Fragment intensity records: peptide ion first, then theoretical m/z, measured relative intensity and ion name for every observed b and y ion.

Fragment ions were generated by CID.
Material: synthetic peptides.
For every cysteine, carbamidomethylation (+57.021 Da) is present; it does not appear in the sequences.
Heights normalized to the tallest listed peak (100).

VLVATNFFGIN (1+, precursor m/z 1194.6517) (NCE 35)
597.303, 2 y5 | 711.346, 7 y6 | 745.424, 11 b7 | 812.394, 6 y7 | 883.431, 5 y8 | 892.493, 13 b8 | 949.514, 14 b9 | 982.499, 4 y9
1062.598, 100 b10

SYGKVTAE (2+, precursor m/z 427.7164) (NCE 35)
148.060, 5 y1 | 219.098, 3 y2 | 251.103, 34 b2 | 308.124, 1 b3 | 320.145, 2 y3 | 354.190, 8 b7^2 | 384.200, 4 y7^2 | 419.214, 12 y4
436.219, 1 b4 | 535.287, 2 b5 | 547.309, 2 y5 | 604.330, 100 y6 | 636.335, 4 b6 | 707.372, 11 b7

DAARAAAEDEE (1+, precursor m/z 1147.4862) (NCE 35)
414.210, 2 b4 | 485.247, 1 b5 | 627.321, 3 b7 | 756.363, 31 b8 | 871.390, 100 b9 | 890.385, 2 y8 | 961.422, 5 y9 | 1000.433, 17 b10
1032.459, 90 y10

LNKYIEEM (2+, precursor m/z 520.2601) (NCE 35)
150.058, 15 y1 | 228.134, 23 b2 | 260.150, 5 b4^2 | 279.101, 27 y2 | 356.229, 20 b3 | 381.213, 7 b6^2 | 406.697, 7 y6^2 | 408.144, 48 y3
445.735, 71 b7^2 | 463.718, 11 y7^2 | 632.377, 100 b5 | 684.291, 42 y5 | 761.419, 82 b6 | 812.386, 67 y6 | 890.462, 82 b7 | 926.429, 24 y7

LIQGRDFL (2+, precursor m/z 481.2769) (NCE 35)
227.175, 33 b2 | 279.170, 4 y2 | 355.234, 13 b3 | 368.193, 56 y6^2 | 394.197, 2 y3 | 415.730, 24 b7^2 | 424.735, 15 y7^2 | 550.298, 2 y4
568.357, 3 b5 | 607.320, 51 y5 | 683.383, 5 b6 | 735.378, 100 y6 | 830.452, 12 b7 | 848.462, 4 y7

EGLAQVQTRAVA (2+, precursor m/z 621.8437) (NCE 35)
300.155, 2 b3 | 371.193, 2 b4 | 416.262, 4 y4 | 436.751, 6 y8^2 | 472.270, 2 y9^2 | 492.267, 6 b9^2 | 499.251, 3 b5 | 517.309, 6 y5
527.786, 100 b10^2 | 557.322, 2 y11^2 | 577.320, 74 b11^2 | 598.320, 4 b6 | 645.368, 9 y6 | 726.378, 3 b7 | 744.436, 8 y7 | 827.426, 2 b8
872.495, 6 y8 | 943.532, 4 y9 | 983.527, 4 b9 | 1054.564, 7 b10

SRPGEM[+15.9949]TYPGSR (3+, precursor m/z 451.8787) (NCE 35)
208.616, 11 y4^2 | 244.140, 5 b2 | 290.148, 2 y5^2 | 319.172, 3 y3 | 337.650, 8 b6^2 | 388.174, 9 b7^2 | 414.189, 4 y7^2 | 416.225, 100 y4
469.705, 87 b8^2 | 518.232, 2 b9^2 | 527.257, 3 b5 | 546.743, 7 b10^2 | 555.748, 6 y10^2 | 579.289, 4 y5 | 674.293, 1 b6 | 680.336, 3 y6
775.340, 2 b7 | 938.404, 3 b8